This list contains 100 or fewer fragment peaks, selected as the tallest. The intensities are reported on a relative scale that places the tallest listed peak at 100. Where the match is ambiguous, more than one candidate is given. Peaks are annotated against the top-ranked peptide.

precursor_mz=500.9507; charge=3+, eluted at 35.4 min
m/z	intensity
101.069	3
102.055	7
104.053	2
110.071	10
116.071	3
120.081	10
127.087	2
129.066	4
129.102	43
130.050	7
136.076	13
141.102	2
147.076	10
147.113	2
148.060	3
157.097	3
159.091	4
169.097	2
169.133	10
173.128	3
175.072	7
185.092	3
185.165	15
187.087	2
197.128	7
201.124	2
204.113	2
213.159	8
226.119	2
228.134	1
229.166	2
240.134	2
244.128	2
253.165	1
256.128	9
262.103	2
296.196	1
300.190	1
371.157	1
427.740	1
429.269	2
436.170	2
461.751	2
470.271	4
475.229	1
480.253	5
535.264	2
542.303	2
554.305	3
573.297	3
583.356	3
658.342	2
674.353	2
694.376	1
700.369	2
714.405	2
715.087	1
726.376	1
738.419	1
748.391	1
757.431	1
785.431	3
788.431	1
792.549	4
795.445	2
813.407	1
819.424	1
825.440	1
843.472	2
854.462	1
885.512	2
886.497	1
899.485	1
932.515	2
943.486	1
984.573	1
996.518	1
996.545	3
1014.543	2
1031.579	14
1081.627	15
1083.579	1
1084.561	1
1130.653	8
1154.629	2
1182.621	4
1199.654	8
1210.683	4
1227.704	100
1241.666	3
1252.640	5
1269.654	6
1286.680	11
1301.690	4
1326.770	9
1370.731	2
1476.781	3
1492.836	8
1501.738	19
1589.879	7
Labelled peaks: 129.066 [y1-H2O]; 130.050 [y1-NH3]; 147.076 [y1]; 175.072 [b2]; 256.128 [b3-H2O]; 262.103 [y2]; 296.196 [internal VPV]; 436.170 [y4]; 819.424 [y7]; 932.515 [y8]; 1014.543 [y9-NH3]; 1031.579 [y9]; 1130.653 [y10]; 1210.683 [y11-NH3]; 1227.704 [y11]; 1326.770 [y12]
Top candidate: SSVPVVLRVKSSDQ
Confidence in the match: firm, 99%
Chemical formula: C64H113N19O22 | Error: -0.3 ppm | Cleavages seen: 9 of 13 | Protein: Translation initiation factor eIF2B subunit delta (EIF2B4, Q9UI10) | Organism: Homo sapiens | Observed mass: 1499.830 Da

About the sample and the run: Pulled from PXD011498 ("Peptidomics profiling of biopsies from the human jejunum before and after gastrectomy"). The sample originates from Homo sapiens. Biopsies were homogenised in 6 M guanidine HCl, proteins were precipitated with 80% acetonitrile, and peptides were cleaned by HLB micro-elution SPE, then reduced and alkylated. Nano/normal-flow LC-MS/MS ran on a Q Exactive Plus with data-dependent acquisition; peptides were identified in Peaks. Conditions of this sample: material: jejunum biopsy tissue; extract: peptides, guanidine HCl homogenate, acetonitrile precipitation, HLB solid phase extraction, reduced and alkylated. No protease step here; the peptides were measured undigested.